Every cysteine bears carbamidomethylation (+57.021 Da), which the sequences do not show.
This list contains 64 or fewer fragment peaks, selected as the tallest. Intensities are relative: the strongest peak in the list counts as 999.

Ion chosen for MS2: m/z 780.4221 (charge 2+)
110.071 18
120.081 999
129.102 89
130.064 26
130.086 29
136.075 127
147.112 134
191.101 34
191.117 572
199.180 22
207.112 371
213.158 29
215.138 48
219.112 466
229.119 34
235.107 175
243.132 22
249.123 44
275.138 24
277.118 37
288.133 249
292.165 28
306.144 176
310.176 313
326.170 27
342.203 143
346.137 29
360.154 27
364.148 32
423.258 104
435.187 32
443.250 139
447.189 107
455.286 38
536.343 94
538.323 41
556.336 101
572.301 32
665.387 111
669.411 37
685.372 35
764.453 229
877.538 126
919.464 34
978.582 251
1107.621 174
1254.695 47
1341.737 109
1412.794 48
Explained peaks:
Imm-F	120.08
y1-H2O	129.10
y1-NH3	130.09
Imm-Y	136.08
y1	147.11
a2	191.12
internal SF-CO	207.11
internal IV	213.16
internal TI	215.14
b2	219.11
internal VE	229.12
internal SF	235.11
internal EL	243.13
internal FE-CO	249.12
internal FE	277.12
b3-H2O	288.13
y2-H2O	292.17
b3	306.14
y2	310.18
internal IVE	342.20
internal SFE-H2O	346.14
internal SFE	364.15
y3	423.26
internal ASFE	435.19
internal ETIV	443.25
internal IVEL	455.29
y4	536.34
y5	665.39
y6	764.45
y7	877.54
y8	978.58
y9	1107.62
y10	1254.70
y11	1341.74
First choice: FASFETIVELIYK
Reliability: high
Calculated monoisotopic mass: 1558.8283 Da | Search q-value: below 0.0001

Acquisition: Organism: Glycine max. The proteins underwent trypsin digestion. Spectra from Q Exactive HF.